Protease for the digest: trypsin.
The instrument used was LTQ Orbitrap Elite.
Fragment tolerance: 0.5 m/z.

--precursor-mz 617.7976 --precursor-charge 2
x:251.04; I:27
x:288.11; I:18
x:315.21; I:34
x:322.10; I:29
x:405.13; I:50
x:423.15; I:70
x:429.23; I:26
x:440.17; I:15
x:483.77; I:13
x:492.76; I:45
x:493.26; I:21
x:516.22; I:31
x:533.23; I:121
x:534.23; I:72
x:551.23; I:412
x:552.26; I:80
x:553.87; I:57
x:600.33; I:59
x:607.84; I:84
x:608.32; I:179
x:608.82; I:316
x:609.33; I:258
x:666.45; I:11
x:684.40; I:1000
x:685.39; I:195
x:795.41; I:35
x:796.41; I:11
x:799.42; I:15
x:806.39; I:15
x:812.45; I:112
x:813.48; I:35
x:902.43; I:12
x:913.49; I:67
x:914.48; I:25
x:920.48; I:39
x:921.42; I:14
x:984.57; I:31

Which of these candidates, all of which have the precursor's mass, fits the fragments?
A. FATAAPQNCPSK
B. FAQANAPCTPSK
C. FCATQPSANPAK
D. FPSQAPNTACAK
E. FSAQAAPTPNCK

Answer: C
Count of matched b and y ions: 1 for A, 0 for B, 13 for C, 2 for D and 0 for E.

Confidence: 99%
Ion assignments: 684.40 (y7+); 551.23 (b5+); 608.82 (p-H2O++); 685.39 (y7+ isotope); 533.23 (b5-H2O+); 812.45 (y8+); 552.26 (b5+ isotope); 423.15 (b4+); 913.49 (y9+); 405.13 (b4-H2O+); 492.76 (y10++); 920.48 (b9+); 813.48 (y8+ isotope); 795.41 (y8-NH3+); 315.21 (y3+); 984.57 (y10+); 322.10 (b3+); 251.04 (b2+); 429.23 (y4+); 914.48 (y9+ isotope); 806.39 (b8+); 921.42 (b9+ isotope); 902.43 (b9-H2O+); 796.41 (y8-NH3+ isotope)